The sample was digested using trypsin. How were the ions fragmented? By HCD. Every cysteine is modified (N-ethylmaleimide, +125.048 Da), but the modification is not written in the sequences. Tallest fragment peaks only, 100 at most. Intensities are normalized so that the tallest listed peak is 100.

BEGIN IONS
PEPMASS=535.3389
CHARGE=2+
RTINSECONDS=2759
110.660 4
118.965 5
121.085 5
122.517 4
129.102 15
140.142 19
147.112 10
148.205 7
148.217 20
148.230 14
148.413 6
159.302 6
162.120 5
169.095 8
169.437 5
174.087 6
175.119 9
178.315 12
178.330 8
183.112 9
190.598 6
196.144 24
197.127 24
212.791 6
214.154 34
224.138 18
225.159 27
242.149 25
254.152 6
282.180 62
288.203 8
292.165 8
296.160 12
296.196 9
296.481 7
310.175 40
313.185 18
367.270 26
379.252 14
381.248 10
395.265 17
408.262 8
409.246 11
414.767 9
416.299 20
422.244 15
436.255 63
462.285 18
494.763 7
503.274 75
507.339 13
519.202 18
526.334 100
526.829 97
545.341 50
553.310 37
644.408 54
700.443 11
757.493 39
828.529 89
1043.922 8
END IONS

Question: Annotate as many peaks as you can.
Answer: 147.112 = y1 +K, 416.299 = y3 +LR, 545.341 = y4 +E, 644.408 = y5 +V, 757.493 = y6 +L, 379.252 = y6^2+, 828.529 = y7 +A, 414.767 = y7^2+, 242.149 = b2 +QL, 313.185 = b3 +A, 462.285 = b8^2+, 129.102 = y1-H2O, 224.138 = b2-H2O, 296.160 = b3-NH3, 408.262 = b4-H2O, 409.246 = b4-NH3, 507.339 = b5-H2O, 214.154 = a2, 526.334 = prec-H2O^2+, 526.829 = prec-NH3^2+

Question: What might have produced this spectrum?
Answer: QLALVELRK
Probability: 0.99
Alternative assignments: nothing close

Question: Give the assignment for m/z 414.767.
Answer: m/z 414.767 is due to y7^2+, that is, the last 7 residues (ALVELRK), charge 2+.

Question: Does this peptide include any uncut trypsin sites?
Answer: 1; cleavage was missed after R8.

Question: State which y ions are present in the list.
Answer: y1, y3, y4, y5, y6 and y7.

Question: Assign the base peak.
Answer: The peak at m/z 526.334 is the ion prec-H2O^2+, which here means the whole peptide after loss of water.